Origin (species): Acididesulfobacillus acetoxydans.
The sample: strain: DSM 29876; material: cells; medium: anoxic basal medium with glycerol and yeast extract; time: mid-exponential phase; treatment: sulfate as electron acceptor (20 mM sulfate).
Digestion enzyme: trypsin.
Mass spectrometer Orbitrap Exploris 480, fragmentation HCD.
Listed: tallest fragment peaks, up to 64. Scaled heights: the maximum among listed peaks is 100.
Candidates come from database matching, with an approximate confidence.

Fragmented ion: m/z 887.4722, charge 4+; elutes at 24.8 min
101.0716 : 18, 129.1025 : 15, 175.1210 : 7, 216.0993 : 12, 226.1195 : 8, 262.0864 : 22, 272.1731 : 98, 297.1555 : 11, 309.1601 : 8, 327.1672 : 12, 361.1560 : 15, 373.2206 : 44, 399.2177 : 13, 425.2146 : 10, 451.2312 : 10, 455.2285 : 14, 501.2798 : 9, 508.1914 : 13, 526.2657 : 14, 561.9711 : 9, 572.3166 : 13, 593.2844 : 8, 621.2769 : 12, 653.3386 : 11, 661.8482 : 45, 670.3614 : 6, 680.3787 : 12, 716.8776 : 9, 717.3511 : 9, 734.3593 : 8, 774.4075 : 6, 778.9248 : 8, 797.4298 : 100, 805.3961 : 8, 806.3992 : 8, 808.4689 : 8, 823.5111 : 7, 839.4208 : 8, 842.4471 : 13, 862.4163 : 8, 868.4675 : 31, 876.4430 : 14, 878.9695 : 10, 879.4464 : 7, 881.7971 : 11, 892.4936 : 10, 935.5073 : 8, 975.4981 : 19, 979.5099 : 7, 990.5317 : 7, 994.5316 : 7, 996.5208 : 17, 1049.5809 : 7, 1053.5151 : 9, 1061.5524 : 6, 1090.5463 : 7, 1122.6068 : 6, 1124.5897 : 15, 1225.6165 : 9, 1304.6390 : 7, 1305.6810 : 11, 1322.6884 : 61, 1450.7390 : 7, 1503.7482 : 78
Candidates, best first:
1) NM(ox)VM(ox)ILAAVKPQVQQVSQVQPTQQAPQAQPTR [0.99]
Chemical formula: C151H256N46O48S2; Monoisotopic mass: 3545.8447 Da; Matched intensity: 64%; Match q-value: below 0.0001; Protein: Translation initiation factor IF-3 (infC, A0A8S0XAJ7); Residues: 145-176; Species: Acididesulfobacillus acetoxydans; Neutral mass: 3545.860 Da
Ions assigned:
101.0716 : 18 = imm(Q), 129.1025 : 15 = unassigned, 175.1210 : 7 = y1, 216.0993 : 12 = int(SQ), 226.1195 : 8 = int(PQ), 262.0864 : 22 = b2, 272.1731 : 98 = unassigned, 297.1555 : 11 = b3-CH4SO, 309.1601 : 8 = unassigned, 327.1672 : 12 = int(QPT), 361.1560 : 15 = b3, 373.2206 : 44 = y3, 399.2177 : 13 = y7^2+, 425.2146 : 10 = int(QQAP), 451.2312 : 10 = unassigned, 455.2285 : 14 = int(QPTQ), 501.2798 : 9 = y4, 508.1914 : 13 = b4, 526.2657 : 14 = int(PTQQA), 561.9711 : 9 = unassigned, 572.3166 : 13 = y5, 593.2844 : 8 = a5, 621.2769 : 12 = b5, 653.3386 : 11 = y12-NH3^2+, 661.8482 : 45 = y12^2+, 670.3614 : 6 = b6-CH4SO, 680.3787 : 12 = int(PQVQQV), 716.8776 : 9 = y13-H2O^2+, 717.3511 : 9 = unassigned, 734.3593 : 8 = b6, 774.4075 : 6 = unassigned, 778.9248 : 8 = unassigned, 797.4298 : 100 = y7, 805.3961 : 8 = b7, 806.3992 : 8 = b7 iso1, 808.4689 : 8 = unassigned, 823.5111 : 7 = unassigned, 839.4208 : 8 = unassigned, 842.4471 : 13 = b15^2+, 862.4163 : 8 = unassigned, 868.4675 : 31 = y8, 876.4430 : 14 = b8, 878.9695 : 10 = unassigned, 879.4464 : 7 = unassigned, 881.7971 : 11 = unassigned, 892.4936 : 10 = unassigned, 935.5073 : 8 = b17^2+, 975.4981 : 19 = b9, 979.5099 : 7 = y9-NH3, 990.5317 : 7 = b18-H2O^2+, 994.5316 : 7 = unassigned, 996.5208 : 17 = y9, 1049.5809 : 7 = unassigned, 1053.5151 : 9 = unassigned, 1061.5524 : 6 = unassigned, 1090.5463 : 7 = unassigned, 1122.6068 : 6 = unassigned, 1124.5897 : 15 = y10, 1225.6165 : 9 = y11, 1304.6390 : 7 = unassigned, 1305.6810 : 11 = unassigned, 1322.6884 : 61 = y12, 1450.7390 : 7 = y13, 1503.7482 : 78 = unassigned